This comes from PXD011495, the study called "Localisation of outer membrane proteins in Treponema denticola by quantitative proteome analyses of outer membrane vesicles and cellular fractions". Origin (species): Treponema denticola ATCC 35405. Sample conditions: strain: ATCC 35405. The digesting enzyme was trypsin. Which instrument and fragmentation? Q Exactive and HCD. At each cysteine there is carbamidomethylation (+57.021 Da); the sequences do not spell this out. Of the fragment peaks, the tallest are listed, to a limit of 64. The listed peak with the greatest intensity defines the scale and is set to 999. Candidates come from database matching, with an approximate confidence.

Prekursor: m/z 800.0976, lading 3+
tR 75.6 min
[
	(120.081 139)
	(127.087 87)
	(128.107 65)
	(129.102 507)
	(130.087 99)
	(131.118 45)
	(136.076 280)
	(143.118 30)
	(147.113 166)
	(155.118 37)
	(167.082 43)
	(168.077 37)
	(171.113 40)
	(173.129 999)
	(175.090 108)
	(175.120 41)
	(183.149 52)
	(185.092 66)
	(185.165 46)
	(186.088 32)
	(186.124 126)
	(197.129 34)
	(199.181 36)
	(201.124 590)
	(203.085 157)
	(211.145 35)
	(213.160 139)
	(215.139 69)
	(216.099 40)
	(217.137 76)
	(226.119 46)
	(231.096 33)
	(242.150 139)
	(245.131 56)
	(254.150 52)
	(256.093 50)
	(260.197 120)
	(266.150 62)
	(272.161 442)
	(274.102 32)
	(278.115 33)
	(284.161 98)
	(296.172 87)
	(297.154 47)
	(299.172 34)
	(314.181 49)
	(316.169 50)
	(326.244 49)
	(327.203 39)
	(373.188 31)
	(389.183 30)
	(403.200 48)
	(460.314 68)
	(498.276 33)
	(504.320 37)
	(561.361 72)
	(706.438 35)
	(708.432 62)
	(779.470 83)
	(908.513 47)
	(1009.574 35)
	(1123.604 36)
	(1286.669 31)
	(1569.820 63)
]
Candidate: TVAMLQGKPSVYNTEAFTSIIK (near certain)
Mods: none
Formula: C108H176N26O33S
Error: +4.0 ppm
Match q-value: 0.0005
Organism: Treponema denticola
Measured neutral mass: 2397.271 Da
Ions assigned: y1 147.113, y2 260.197, y4 460.314, y5 561.361, y6 708.432, y7 779.470, y8 908.513, y10 1123.604, y11 1286.669, y14 1569.820, b2 201.124, b3 272.161, b4 403.200, y1-H2O 129.102, y1-NH3 130.087, b3-H2O 254.150, b5-H2O 498.276, a2 173.129, internal VA-CO 143.118, internal PS-H2O 167.082, internal VA 171.113, internal AM-CO 175.090, internal PS 185.092, internal QG 186.088, internal GK 186.124, internal AM 203.085, internal NT 216.099, internal ML-CO 217.137, internal TE 231.096, internal LQ 242.150, internal ML 245.131, internal PSV-H2O 266.150, internal YN 278.115, internal PSV 284.161, internal LQG 299.172, internal QGK 314.181, internal AML 316.169, internal MLQ 373.188, immonium F 120.081, immonium Y 136.076